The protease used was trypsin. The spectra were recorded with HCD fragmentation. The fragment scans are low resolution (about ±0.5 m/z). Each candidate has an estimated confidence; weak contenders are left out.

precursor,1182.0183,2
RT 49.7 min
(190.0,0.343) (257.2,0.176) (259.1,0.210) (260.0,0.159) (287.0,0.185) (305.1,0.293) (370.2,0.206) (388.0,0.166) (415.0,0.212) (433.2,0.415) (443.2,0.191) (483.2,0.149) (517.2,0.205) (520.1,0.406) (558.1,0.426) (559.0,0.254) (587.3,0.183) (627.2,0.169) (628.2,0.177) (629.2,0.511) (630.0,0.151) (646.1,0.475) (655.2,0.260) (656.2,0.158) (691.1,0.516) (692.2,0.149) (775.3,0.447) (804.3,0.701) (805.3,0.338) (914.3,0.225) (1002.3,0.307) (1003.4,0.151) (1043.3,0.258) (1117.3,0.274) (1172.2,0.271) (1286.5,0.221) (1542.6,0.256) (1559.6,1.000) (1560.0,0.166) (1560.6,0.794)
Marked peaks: 388.0 y(3); 517.2 y(4); 646.1 y(5); 775.3 y(6); 1002.3 y(8); 1117.3 y(9); 1559.6 y(13); 305.1 b(2); 433.2 b(3); 520.1 b(4); 691.1 b(6); 804.3 b(7); 257.2 y(2)-H2O; 370.2 y(3)-H2O; 628.2 y(5)-H2O; 629.2 y(5)-NH3; 1542.6 y(13)-NH3; 287.0 b(2)-H2O; 415.0 b(3)-H2O; 190.0 a(1); 692.2 b(6) M+1; 805.3 b(7) M+1; 1003.4 y(8) M+1
Candidate: (+57.02)-C(+57.02)SQSGNLPGC(+57.02)QDNLEEELQK
Confidence in the match: moderate, 75%